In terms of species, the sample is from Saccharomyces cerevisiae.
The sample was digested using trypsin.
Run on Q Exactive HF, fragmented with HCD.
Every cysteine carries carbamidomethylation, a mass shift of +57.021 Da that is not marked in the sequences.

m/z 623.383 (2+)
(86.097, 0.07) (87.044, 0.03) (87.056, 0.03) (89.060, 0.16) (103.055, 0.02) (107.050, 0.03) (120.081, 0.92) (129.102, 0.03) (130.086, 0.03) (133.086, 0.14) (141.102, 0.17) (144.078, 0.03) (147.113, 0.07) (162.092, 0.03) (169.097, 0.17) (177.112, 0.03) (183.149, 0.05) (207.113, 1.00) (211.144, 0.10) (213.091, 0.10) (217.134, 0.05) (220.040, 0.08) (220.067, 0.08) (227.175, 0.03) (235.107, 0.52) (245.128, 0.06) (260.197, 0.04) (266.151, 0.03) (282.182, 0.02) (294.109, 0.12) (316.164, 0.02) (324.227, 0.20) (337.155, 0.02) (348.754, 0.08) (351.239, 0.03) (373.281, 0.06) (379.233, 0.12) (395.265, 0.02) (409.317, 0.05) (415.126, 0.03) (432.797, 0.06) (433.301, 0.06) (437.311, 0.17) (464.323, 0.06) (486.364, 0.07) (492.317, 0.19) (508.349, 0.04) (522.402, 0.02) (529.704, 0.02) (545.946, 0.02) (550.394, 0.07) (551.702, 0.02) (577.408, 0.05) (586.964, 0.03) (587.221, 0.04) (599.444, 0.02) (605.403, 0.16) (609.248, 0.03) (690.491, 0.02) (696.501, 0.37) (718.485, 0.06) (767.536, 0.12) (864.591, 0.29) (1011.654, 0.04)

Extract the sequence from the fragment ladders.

The precursor, m/z 623.383 with charge state 2+, has neutral mass 1244.751 Da.

In the y series, reading runs from the C-terminus and begins at water plus a proton (19.018):
y1 147.113: +128.095 = K
y2 260.197: +113.084 = L/I
y3 373.281: +113.084 = L/I
y4 486.364: +113.083 = L/I
y5 599.444: +113.080 = L/I
y6 696.501: +97.057 = P
y7 767.536: +71.035 = A
y8 864.591: +97.055 = P
y9 1011.654: +147.063 = F
Step from the final y ion to the whole peptide (MH+): 234.10 = tentatively A + Y, or F + S, or H + P, order unknown

Reading, N- to C-terminus: [234.10 Da]FPAPLLLLK (unresolved stretches are given as masses). L is written for L/I.

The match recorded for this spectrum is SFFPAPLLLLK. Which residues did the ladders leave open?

234.10 Da is SF, whose residues add up to 234.100.
The whole peptide comes to 1244.753 Da, against 1244.751 measured.

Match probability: 0.99
Explained peaks: 86.097 = imm L/I | 120.081 = imm F | 129.102 = y1-H2O | 130.086 = y1-NH3 | 141.102 = int PA-CO | 147.113 = y1 | 169.097 = int PA | 183.149 = int PL-CO | 207.113 = a2 | 211.144 = int PL | 217.134 = int FP-CO | 227.175 = int LL | 235.107 = b2 | 245.128 = int FP | 260.197 = y2 | 266.151 = int PAP | 282.182 = int APL | 316.164 = int FPA | 324.227 = int PLL | 348.754 = y6++ | 373.281 = y3 | 379.233 = int PAPL | 395.265 = int APLL | 432.797 = y8++ | 433.301 = y8++ M+1 | 437.311 = int PLLL | 486.364 = y4 | 492.317 = int PAPLL | 550.394 = int PLLLL | 599.444 = y5 | 605.403 = int PAPLLL | 696.501 = y6 | 767.536 = y7 | 864.591 = y8 | 1011.654 = y9